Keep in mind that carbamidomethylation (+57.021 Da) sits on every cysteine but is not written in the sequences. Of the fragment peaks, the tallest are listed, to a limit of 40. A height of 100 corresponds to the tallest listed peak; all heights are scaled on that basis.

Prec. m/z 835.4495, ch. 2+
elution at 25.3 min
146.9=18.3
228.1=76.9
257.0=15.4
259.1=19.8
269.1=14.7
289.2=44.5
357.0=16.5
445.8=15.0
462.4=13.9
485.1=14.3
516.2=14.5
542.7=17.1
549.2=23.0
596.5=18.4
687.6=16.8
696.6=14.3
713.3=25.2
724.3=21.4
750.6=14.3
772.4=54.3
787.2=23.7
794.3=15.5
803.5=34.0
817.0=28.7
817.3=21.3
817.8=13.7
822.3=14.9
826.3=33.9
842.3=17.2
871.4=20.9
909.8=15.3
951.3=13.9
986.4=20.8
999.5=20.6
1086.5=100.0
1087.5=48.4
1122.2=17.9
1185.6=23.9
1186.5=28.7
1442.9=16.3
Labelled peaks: y3 +AAK at 289.2; y5 +QV at 516.2; y7 +QQ at 772.4; y8 +V at 871.4; y9 +Q at 999.5; y10 +S at 1086.5; y11 +V at 1185.6; b2 +VQ at 228.1; b3 +E at 357.0; b4 +Q at 485.1; parent-18^2+ at 826.3; y10 13C at 1087.5
Top candidate: VQEQVSQVQQQVAAK (prob. 99%)
Theoretical neutral mass: 1668.8795 Da
Error: +3.0 ppm
Intensity explained: 47%
Observed mass: 1668.884 Da

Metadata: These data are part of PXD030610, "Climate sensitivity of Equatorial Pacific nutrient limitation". Protein cleavage by trypsin. Instrument used: Orbitrap Fusion. Expect fragment mass errors of up to 0.5 m/z.